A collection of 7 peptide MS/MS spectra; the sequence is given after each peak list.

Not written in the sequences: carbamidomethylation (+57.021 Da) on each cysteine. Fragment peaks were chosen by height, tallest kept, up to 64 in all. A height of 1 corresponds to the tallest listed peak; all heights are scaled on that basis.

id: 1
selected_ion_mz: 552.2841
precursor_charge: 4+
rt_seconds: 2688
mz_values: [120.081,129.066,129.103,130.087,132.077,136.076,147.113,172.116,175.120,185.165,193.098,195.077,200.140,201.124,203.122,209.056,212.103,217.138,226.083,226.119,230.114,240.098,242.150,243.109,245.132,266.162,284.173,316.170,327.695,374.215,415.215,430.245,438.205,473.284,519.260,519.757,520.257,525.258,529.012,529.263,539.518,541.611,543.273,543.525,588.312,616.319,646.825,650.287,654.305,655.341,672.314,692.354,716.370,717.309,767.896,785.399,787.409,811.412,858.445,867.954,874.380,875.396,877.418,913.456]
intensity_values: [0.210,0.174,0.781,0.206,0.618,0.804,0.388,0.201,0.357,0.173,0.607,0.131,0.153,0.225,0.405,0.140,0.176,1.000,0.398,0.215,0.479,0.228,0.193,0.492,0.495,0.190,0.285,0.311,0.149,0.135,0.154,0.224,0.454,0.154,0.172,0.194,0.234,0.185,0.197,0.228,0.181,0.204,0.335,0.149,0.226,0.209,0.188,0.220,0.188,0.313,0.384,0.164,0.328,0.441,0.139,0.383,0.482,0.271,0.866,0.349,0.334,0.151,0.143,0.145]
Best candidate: NQTQLSNKHELQLEQMHK, confident, 99%
Assigned peaks: y1-H2O = 129.103; y1-NH3 = 130.087; y1 = 147.113; b2-NH3 = 226.083; b2 = 243.109; y2-H2O = 266.162; y2 = 284.173; y3 = 415.215; y4-H2O = 525.258; y4 = 543.273; y10^2+ = 646.825; y5-H2O = 654.305; y16^3+ = 655.341; y5 = 672.314; y6 = 785.399; y13^2+ = 811.412; y14^2+ = 867.954; y7 = 913.456

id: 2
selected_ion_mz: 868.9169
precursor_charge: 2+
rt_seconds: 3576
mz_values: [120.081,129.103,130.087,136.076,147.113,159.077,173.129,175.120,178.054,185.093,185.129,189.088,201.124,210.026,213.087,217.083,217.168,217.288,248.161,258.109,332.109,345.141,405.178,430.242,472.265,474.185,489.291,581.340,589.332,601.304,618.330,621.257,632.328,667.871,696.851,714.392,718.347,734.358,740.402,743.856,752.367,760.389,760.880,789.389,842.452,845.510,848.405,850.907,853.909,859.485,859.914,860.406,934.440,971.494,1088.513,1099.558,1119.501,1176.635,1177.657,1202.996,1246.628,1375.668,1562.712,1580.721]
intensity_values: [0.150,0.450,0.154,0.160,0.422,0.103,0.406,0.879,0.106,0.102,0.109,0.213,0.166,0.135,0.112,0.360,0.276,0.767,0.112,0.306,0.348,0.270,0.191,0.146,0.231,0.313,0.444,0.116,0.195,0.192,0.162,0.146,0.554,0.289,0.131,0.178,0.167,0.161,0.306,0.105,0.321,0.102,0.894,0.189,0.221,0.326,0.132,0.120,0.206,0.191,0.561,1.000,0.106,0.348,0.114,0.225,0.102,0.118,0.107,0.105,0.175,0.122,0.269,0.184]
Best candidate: SEQEFQEQLESARR, confident, 99%
Assigned peaks: imm. F = 120.081; internal-SA = 159.077; y1 = 175.120; a2 = 189.088; b2 = 217.083; internal-EQ = 258.109; b3 = 345.141; internal-QEF = 405.178; y7^2+ = 430.242; y4-NH3 = 472.265; b4 = 474.185; y4 = 489.291; y5-NH3 = 601.304; y5 = 618.330; b5 = 621.257; y10^2+ = 632.328; y11^2+ = 696.851; y6-NH3 = 714.392; y12-NH3^2+ = 752.367; y12^2+ = 760.880; y7-NH3 = 842.452; y7 = 859.485; precursor-H2O^2+ = 859.914; precursor-NH3^2+ = 860.406; y8-NH3 = 971.494; y9-NH3 = 1099.558; b9 = 1119.501; y10-NH3 = 1246.628; y11-NH3 = 1375.668; b13 = 1562.712

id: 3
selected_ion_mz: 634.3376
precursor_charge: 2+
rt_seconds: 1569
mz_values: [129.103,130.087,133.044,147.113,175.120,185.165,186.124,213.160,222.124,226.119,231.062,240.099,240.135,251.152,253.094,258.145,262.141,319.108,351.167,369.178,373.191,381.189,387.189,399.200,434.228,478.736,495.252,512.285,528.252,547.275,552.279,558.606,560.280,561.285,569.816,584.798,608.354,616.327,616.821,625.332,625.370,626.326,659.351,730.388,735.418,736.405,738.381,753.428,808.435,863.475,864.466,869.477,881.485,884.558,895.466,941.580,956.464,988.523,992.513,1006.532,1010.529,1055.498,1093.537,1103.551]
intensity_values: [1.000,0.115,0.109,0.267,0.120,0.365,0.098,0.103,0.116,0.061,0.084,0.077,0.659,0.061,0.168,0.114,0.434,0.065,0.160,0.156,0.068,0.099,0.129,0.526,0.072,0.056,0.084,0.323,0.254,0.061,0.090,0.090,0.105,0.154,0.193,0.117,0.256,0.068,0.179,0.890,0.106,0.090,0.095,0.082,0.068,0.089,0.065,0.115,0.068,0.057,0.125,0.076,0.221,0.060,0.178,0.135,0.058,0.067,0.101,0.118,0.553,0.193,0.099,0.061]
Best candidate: EKEQQLLHDK, confident, 99%
Assigned peaks: y1-H2O = 129.103; y1-NH3 = 130.087; y1 = 147.113; b2-H2O = 240.135; internal-LH = 251.152; internal-HD = 253.094; b2 = 258.145; y2 = 262.141; b3-H2O = 369.178; y3-H2O = 381.189; b3 = 387.189; y3 = 399.200; y4 = 512.285; b9-H2O^2+ = 552.279; b9^2+ = 561.285; y9^2+ = 569.816; precursor-H2O^2+ = 625.332; y5 = 625.370; y6-H2O = 735.418; y6-NH3 = 736.405; b6-H2O = 738.381; y6 = 753.428; y7-H2O = 863.475; y7-NH3 = 864.466; b7 = 869.477; y7 = 881.485; b8-H2O = 988.523; y8-H2O = 992.513; b8 = 1006.532; y8 = 1010.529; b9-H2O = 1103.551

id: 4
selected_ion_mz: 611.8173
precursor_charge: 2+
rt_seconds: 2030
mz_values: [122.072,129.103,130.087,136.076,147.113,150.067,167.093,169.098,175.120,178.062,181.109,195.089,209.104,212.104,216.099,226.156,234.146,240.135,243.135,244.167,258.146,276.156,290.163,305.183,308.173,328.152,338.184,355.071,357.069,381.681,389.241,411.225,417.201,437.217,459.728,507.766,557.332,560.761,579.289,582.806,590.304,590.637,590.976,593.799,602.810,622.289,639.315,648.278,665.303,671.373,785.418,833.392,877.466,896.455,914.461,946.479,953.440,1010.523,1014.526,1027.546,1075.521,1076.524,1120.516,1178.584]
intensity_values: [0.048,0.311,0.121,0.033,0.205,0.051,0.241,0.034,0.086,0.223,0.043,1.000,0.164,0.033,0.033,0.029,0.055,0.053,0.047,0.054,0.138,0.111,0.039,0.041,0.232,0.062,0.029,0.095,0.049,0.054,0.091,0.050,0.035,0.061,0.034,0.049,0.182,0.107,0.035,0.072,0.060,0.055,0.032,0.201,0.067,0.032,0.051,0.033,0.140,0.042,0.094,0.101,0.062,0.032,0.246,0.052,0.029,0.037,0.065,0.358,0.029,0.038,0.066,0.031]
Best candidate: GHLENNPALEK with an M+1 precursor, probable, 90%
Assigned peaks: y1-H2O = 129.103; y1-NH3 = 130.087; y1 = 147.113; a2 = 167.093; internal-PA = 169.098; b2 = 195.089; internal-NP = 212.104; internal-LE = 243.135; y2-H2O = 258.146; y2 = 276.156; b3-H2O = 290.163; b3 = 308.173; b7^2+ = 381.681; y3 = 389.241; internal-PALE = 411.225; b8^2+ = 417.201; b4 = 437.217; y5 = 557.332; y10^2+ = 582.806; precursor-NH3^2+ = 602.810; b6-NH3 = 648.278; b6 = 665.303; y6 = 671.373; y7 = 785.418; b8 = 833.392; y8-H2O = 896.455; y8 = 914.461; b9 = 946.479; y9-NH3 = 1010.523; y9 = 1027.546; b10 = 1075.521; b10 iso1 = 1076.524

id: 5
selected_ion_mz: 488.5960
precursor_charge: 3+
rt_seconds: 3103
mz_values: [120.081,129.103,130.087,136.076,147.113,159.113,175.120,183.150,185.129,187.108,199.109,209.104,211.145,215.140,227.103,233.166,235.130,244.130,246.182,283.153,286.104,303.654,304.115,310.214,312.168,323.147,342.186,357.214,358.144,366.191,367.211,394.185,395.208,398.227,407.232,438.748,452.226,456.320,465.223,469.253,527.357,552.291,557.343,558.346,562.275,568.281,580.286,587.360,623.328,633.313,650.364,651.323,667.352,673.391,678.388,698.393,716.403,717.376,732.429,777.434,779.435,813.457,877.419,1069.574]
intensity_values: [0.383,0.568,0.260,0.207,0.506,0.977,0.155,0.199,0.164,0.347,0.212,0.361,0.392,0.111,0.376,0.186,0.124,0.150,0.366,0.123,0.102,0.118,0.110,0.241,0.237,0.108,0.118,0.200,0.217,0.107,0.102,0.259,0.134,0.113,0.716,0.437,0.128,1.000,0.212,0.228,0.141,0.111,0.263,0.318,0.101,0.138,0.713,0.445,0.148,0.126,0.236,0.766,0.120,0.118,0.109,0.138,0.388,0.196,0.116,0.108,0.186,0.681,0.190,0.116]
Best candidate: SVAHGQAPEMPLVK, confident, 99%
Assigned peaks: y1-H2O = 129.103; y1-NH3 = 130.087; y1 = 147.113; a2 = 159.113; internal-PL-CO = 183.150; b2 = 187.108; internal-PE-CO = 199.109; internal-AH = 209.104; internal-PL = 211.145; internal-PE = 227.103; y2 = 246.182; internal-PLV = 310.214; internal-HGQ = 323.147; internal-MPL = 342.186; internal-PEM = 358.144; a4 = 367.211; internal-AHGQ = 394.185; b4 = 395.208; y7-H2O^2+ = 398.227; y7^2+ = 407.232; b5 = 452.226; y4 = 456.320; a6 = 552.291; b6-H2O = 562.275; internal-PEMPL = 568.281; b6 = 580.286; y5 = 587.360; a7 = 623.328; b7-H2O = 633.313; b7 = 651.323; internal-PEMPLV = 667.352; y6-H2O = 698.393; y6 = 716.403; y7 = 813.457; b9 = 877.419; y10 = 1069.574

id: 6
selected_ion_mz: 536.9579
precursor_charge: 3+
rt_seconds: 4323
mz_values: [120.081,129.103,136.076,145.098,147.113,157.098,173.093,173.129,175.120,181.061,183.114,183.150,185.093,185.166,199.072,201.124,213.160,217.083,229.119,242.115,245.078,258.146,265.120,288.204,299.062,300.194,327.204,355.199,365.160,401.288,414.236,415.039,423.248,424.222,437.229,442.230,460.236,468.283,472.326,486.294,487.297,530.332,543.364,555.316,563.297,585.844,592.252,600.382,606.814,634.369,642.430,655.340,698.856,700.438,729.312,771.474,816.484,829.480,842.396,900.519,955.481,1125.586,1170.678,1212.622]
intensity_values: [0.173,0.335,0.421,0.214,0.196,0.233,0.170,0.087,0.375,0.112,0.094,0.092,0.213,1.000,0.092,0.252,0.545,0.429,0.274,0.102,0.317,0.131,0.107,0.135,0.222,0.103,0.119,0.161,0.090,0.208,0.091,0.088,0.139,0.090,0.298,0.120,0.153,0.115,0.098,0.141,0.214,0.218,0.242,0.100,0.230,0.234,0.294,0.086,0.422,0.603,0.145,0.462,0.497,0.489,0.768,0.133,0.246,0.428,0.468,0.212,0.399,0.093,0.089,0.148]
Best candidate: VLSPSGLLIHCQER, confident, 99%
Assigned peaks: y1 = 175.120; a2 = 185.166; b2 = 213.160; internal-PSG = 242.115; internal-SGL = 258.146; b3 = 300.194; internal-PSGL = 355.199; y5^2+ = 365.160; y11^3+ = 437.229; internal-PSGLL = 468.283; y9^2+ = 563.297; y4 = 592.252; y10^2+ = 606.814; y11^2+ = 655.340; y12^2+ = 698.856; y5 = 729.312; y6 = 842.396; y7 = 955.481; y9 = 1125.586; y10 = 1212.622

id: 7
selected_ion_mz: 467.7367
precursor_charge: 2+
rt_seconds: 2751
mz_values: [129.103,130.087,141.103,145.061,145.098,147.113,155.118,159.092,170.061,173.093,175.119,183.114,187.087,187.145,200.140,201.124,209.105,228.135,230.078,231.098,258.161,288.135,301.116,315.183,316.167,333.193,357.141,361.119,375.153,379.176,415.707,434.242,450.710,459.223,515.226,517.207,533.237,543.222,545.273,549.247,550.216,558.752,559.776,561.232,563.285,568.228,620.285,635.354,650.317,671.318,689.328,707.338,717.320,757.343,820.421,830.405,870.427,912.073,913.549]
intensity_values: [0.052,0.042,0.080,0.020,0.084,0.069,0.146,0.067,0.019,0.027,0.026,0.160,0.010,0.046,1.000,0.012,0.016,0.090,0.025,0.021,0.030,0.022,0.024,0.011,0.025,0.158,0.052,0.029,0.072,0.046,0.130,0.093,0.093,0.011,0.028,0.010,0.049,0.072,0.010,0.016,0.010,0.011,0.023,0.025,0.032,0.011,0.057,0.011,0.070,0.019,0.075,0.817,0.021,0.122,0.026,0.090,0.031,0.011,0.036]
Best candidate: NIGSETWK, confident, 99%
Assigned peaks: y1-H2O = 129.103; y1-NH3 = 130.087; internal-GS = 145.061; y1 = 147.113; imm. W = 159.092; a2 = 200.140; b2 = 228.135; internal-ET = 231.098; internal-TW = 288.135; y2-H2O = 315.183; y2-NH3 = 316.167; y2 = 333.193; internal-GSET = 375.153; y3 = 434.242; precursor-NH3^2+ = 459.223; y4-H2O = 545.273; y4 = 563.285; y5 = 650.317; y6-H2O = 689.328; y6 = 707.338; y7 = 820.421

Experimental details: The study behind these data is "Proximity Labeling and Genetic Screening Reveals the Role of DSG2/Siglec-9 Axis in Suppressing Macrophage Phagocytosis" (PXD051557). The analysed material came from Homo sapiens. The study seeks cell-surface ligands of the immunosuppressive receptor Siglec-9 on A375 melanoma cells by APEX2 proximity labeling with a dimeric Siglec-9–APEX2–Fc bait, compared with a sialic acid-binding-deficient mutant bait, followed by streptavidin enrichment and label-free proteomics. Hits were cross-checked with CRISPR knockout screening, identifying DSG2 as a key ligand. Recorded for this sample: strain: A375 melanoma cell line; material: cells; extract: streptavidin enrichment of biotinylated proteins. Digestion: trypsin. Mass spectrometer Q Exactive, fragmentation HCD.